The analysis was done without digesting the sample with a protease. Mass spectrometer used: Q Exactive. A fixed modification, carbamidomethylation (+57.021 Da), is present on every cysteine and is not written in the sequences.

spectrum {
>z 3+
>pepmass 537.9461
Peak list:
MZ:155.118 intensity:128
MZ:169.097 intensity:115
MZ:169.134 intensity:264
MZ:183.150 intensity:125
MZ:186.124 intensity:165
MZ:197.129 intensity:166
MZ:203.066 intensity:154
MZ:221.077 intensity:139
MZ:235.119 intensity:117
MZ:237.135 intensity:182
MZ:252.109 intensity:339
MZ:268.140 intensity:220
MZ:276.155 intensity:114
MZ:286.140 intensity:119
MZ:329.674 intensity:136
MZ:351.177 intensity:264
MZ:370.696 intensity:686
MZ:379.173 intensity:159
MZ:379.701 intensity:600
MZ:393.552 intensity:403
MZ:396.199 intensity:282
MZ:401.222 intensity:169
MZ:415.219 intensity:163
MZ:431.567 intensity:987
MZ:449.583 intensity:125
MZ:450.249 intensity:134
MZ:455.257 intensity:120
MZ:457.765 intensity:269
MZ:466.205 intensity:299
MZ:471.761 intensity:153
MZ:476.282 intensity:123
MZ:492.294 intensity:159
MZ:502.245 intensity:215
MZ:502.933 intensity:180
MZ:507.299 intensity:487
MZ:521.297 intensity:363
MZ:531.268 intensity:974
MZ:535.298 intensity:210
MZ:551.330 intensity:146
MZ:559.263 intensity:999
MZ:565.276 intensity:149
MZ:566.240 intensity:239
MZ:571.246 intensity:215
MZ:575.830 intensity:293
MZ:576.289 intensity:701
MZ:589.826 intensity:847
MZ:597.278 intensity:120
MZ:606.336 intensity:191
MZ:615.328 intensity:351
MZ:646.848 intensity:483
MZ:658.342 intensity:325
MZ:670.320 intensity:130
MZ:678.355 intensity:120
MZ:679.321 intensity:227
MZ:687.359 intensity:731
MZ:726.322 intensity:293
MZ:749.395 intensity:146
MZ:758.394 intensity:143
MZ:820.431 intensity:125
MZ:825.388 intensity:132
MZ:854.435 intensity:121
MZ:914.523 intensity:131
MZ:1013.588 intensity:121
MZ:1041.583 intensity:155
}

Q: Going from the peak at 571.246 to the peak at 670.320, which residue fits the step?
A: A gap of 99.074 fits valine (V), residue mass 99.068.

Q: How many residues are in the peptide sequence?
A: Residue count: 15.

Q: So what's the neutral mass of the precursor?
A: 1610.816 Da, the result of (m/z minus 1.00728) times 3.

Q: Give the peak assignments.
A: 221.08 = y2 +DS, 571.25 = y5 +HNV, 670.32 = y6 +V, 854.44 = y8 +AI, 268.14 = b2 +[-17.0265]-QR, 396.20 = b4 +AG, 559.26 = b5 +Y, 687.36 = b6 +K, 758.39 = b7 +A, 379.70 = b7^2+, 415.22 = b8^2+ +A, 471.76 = b9^2+ +I, 1041.58 = b10 +V, 521.30 = b10^2+, 589.83 = b11^2+ +H, 646.85 = b12^2+ +N, 203.07 = y2-H2O, 379.17 = b4-NH3, 370.70 = b7-H2O^2+, 531.27 = a5, 1013.59 = a10, 351.18 = VHN internal, 450.25 = VHNV internal, 466.21 = HNVD internal

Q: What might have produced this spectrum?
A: [-17.0265]-QRAGYKAAIVHNVDS, 0.99

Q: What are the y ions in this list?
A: y2, y5, y6 and y8.

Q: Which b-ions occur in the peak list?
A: b2, b4, b5, b6, b7, b8, b9, b10, b11 and b12.

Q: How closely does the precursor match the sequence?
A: Theoretical m/z = 537.9461, thus error = 0.0 ppm.

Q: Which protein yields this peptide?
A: E3 ubiquitin-protein ligase RNF13 (Rnf13, O54965, Mus musculus), residues 112 to 126.